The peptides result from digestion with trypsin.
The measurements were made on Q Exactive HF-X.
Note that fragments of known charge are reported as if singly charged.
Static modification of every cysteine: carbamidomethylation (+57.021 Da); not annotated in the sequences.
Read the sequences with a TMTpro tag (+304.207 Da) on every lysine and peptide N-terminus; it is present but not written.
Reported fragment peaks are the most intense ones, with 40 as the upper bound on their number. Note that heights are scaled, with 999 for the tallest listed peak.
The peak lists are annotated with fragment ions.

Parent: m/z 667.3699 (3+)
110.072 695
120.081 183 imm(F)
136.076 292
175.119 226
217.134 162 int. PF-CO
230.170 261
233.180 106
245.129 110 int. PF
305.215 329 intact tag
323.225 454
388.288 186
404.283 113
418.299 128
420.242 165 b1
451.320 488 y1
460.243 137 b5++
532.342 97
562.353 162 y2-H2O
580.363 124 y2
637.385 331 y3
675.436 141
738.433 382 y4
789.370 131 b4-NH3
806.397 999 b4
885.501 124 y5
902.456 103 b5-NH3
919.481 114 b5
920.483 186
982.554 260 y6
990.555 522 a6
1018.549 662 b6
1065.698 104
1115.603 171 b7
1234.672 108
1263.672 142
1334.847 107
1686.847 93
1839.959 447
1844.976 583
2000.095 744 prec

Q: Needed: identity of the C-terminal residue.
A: It is lysine (K).

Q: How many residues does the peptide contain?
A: Its length is 12 residues.

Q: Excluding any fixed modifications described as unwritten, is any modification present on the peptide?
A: No, none.

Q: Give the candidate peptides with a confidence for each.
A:
* DRDDLVPFTGEK	very strong

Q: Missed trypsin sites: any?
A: Missed sites: 1, after R2.

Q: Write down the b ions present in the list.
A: b1, b4, b5, b6 and b7.